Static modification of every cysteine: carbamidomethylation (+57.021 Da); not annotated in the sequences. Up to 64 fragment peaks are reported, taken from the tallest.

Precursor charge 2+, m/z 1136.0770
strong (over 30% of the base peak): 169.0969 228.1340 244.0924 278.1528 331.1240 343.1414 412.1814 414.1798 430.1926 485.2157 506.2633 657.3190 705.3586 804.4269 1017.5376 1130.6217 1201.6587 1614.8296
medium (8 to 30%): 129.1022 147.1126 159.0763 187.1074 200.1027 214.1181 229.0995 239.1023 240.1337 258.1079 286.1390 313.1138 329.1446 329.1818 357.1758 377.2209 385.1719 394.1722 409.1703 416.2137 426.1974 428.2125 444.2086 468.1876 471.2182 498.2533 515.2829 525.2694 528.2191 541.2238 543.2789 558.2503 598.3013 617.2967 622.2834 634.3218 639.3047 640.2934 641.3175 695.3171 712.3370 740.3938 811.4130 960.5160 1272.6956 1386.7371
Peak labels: 1017.5376 [y10] | 1614.8296 [y16] | 705.3586 [y6] | 331.1240 [SAGD internal] | 343.1414 [NPM internal] | 1130.6217 [y11] | 1201.6587 [y12] | 278.1528 [y2] | 804.4269 [y7] | 485.2157 [PMNAA internal] | 244.0924 [AGD internal] | 412.1814 [b5-H2O] | 506.2633 [y4] | 414.1798 [PMNA internal] | 169.0969 [b2-H2O] | 430.1926 [b5] | 657.3190 [b7] | 228.1340 [LN internal] | 1272.6956 [y13] | 377.2209 [y3] | 634.3218 [y5] | 147.1126 [y1] | 357.1758 [QEV internal] | 428.2125 [VAQE internal] | 1386.7371 [y14] | 960.5160 [y9] | 640.2934 [b7-NH3] | 329.1446 [AQE internal] | 187.1074 [b2] | 240.1337 [b3-H2O] | 129.1022 [y1-H2O] | 598.3013 [PMNAAI internal] | 159.0763 [SA internal] | 200.1027 [AQ internal] | 214.1181 [GGV internal] | 525.2694 [b6-H2O] | 515.2829 [a6] | 286.1390 [GDL internal] | 543.2789 [b6] | 229.0995 [PM internal] | 617.2967 [y5-NH3] | 258.1079 [QE internal] | 639.3047 [b7-H2O]
Suggested sequence: VSAGDLNPMNAAIGGVVAQEVMK
Match confidence: 0.99
Precursor error: -0.2 ppm | Explained intensity: 78% | Bond coverage: 17 of 22 | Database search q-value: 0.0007 | Protein match: E1 ubiquitin-activating enzyme (LOC118269427, A0A2H1X2R9)

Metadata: Species in the dataset: Spodoptera frugiperda and Trichoplusia ni. Conditions of this sample: strain: Sf21; material: cells; extract: tryptic peptides, high pH reversed-phase prefractionated; method: MaxQuant Andromeda peak list, HCD FTMS. Digested with trypsin. Processing: isotope clusters collapsed and converted to charge 1; other peaks left as measured.